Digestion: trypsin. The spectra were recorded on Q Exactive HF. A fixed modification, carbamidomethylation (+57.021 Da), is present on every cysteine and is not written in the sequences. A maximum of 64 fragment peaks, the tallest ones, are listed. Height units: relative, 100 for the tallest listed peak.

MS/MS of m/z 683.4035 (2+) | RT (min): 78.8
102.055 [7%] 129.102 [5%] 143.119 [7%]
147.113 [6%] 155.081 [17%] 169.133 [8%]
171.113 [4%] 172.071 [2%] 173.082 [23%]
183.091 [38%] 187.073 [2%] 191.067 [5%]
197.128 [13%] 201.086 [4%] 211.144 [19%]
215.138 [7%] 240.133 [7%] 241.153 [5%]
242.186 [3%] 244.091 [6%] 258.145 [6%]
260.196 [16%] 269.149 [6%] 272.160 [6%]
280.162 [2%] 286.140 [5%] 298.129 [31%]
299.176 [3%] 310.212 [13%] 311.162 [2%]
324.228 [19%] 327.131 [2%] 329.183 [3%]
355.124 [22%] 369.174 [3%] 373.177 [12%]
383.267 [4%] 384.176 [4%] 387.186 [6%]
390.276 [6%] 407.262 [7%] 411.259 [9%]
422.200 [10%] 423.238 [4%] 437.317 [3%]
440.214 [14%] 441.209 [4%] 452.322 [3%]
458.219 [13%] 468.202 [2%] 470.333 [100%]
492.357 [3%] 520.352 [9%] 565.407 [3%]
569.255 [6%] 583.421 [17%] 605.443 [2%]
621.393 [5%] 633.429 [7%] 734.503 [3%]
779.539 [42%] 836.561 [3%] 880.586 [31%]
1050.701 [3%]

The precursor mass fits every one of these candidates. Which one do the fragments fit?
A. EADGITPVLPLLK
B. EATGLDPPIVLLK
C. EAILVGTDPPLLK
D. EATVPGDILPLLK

The answer is A. The number of matched b and y ions is 9 for A, 5 for B, 4 for C and 5 for D.

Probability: 99%
Peaks accounted for: {"y1": 147.113, "y2": 260.196, "y4": 470.333, "y5": 583.421, "y7": 779.539, "y7^2": 390.276, "y8": 880.586, "y10": 1050.701, "b2": 201.086, "y1-H2O": 129.102, "y2-H2O": 242.186, "y4-H2O": 452.322, "b4-H2O": 355.124, "b5-H2O": 468.202, "b6-H2O": 569.255, "a1": 102.055, "int(ADG)": 244.091, "int(GIT)": 272.160, "int(DGI)": 286.140, "int(PVL)": 310.212, "int(LPL)": 324.228, "int(DGIT)": 387.186, "int(ITPV)": 411.259, "int(PVLPL)": 520.352, "int(PVLPLL)": 633.429}